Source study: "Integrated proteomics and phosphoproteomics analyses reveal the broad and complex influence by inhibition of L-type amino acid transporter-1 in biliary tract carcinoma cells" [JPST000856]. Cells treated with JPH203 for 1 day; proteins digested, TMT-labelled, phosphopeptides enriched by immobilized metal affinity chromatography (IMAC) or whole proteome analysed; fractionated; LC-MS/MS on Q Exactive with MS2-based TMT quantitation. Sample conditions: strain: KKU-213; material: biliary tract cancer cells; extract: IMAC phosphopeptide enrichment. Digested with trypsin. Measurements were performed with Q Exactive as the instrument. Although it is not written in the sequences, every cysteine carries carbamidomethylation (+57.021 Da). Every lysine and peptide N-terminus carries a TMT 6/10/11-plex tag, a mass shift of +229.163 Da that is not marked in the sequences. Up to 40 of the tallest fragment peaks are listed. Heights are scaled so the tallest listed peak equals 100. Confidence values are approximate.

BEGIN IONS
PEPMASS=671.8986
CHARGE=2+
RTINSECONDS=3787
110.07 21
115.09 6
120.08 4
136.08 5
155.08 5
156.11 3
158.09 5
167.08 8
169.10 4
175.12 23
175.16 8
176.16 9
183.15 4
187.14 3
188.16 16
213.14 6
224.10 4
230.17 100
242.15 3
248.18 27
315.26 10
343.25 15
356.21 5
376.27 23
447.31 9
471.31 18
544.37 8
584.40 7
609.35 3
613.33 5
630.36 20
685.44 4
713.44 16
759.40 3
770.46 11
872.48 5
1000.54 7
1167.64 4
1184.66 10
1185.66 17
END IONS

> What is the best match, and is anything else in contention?
LQLEGPSTLR
Reliability: 99%

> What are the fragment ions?
158.09 [y1-NH3], 175.12 [y1], 230.17 [cleaved tag], 315.26 [a1], 343.25 [b1], 471.31 [b2], 584.40 [b3], 613.33 [y6-NH3], 630.36 [y6], 685.44 [a4], 713.44 [b4], 759.40 [y7], 770.46 [b5], 872.48 [y8], 1000.54 [y9]

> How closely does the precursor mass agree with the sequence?
The calculated m/z is 671.8982, so the error is +0.6 ppm.

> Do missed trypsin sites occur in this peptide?
Missed sites: 0.

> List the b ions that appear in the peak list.
b1, b2, b3, b4 and b5.